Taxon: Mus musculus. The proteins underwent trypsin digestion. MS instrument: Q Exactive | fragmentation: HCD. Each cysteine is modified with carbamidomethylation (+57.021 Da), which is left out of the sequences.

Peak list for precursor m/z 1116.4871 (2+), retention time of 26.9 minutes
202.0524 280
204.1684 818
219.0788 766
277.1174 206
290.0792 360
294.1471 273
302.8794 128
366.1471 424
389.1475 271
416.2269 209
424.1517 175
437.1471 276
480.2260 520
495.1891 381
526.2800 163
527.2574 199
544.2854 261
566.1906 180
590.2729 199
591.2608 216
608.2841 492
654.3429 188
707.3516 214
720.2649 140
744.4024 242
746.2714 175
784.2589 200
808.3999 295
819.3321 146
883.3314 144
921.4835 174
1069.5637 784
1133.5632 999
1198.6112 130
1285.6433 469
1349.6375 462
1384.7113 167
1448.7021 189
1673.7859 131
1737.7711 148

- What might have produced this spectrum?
  1. AM[Oxidation]FECEVSEPDITVQWM[Oxidation]K [0.99]

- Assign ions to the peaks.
  y2 = 294.1471, y3 = 480.2260, y4 = 608.2841, y5 = 707.3516, y6 = 808.3999, y7 = 921.4835, y9 = 1133.5632, y11 = 1349.6375, y12 = 1448.7021, y14 = 1737.7711, b2 = 219.0788, b3 = 366.1471, b4 = 495.1891, b6 = 784.2589, b7 = 883.3314, y2-NH3 = 277.1174, y3-CH4SO = 416.2269, y4-CH4SO = 544.2854, y4-H2O = 590.2729, y4-NH3 = 591.2608, y6-CH4SO = 744.4024, y9-CH4SO = 1069.5637, y10-CH4SO = 1198.6112, y11-CH4SO = 1285.6433, y12-CH4SO = 1384.7113, y14-CH4SO = 1673.7859, b6-CH4SO = 720.2649, b7-CH4SO = 819.3321, EC internal = 290.0792, CEV internal = 389.1475, M[Oxidation]FE internal = 424.1517, FEC internal = 437.1471, FECE internal = 566.1906, PDITVQ internal = 654.3429